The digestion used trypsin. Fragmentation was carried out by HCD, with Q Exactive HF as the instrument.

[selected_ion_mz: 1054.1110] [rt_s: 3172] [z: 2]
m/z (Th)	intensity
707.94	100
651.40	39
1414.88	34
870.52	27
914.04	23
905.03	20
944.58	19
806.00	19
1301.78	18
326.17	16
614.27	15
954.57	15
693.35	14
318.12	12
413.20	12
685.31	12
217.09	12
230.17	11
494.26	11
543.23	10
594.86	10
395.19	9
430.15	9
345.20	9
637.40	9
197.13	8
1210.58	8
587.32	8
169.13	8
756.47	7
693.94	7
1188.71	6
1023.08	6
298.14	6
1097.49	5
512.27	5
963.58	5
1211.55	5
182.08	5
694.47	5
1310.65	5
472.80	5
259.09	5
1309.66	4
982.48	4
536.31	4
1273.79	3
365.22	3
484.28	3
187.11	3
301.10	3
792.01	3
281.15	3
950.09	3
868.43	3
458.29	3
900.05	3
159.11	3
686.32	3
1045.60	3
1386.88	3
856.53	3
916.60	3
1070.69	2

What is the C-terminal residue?
Tyrosine [Y].

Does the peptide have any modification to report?
Yes, a TMT 6/10/11-plex tag on the N-terminus and a TMT 6/10/11-plex tag on K4.

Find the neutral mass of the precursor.
Take the m/z, subtract 1.00728, multiply what remains by 2, and you get 2106.207 Da.

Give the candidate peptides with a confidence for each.
(+229.16)-DLEK(+229.16)PFLLPVESVY
Reliability: 0.99

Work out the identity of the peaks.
[(182.08, "y1"), (281.15, "y2"), (693.35, "y6"), (345.20, "b1"), (458.29, "b2"), (587.32, "b3"), (944.58, "b4"), (1188.71, "b6"), (1301.78, "b7"), (651.40, "b7++"), (1414.88, "b8"), (707.94, "b8++"), (756.47, "b9++"), (806.00, "b10++"), (870.52, "b11++"), (914.04, "b12++"), (963.58, "b13++"), (905.03, "b12-H2O++"), (954.57, "b13-H2O++"), (1273.79, "a7"), (1386.88, "a8"), (1045.60, "precursor-NH3++"), (159.11, "SV-CO internal"), (169.13, "PV-CO internal"), (187.11, "SV internal"), (197.13, "PV internal"), (326.17, "PVE internal"), (413.20, "PVES internal"), (512.27, "PVESV internal"), (230.17, "tag ion")]

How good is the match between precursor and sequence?
The error is +2.7 ppm, given a calculated m/z of 1054.1082.

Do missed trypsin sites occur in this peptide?
Zero.

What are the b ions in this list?
b1, b2, b3, b4, b6, b7, b8, b9, b10, b11, b12 and b13.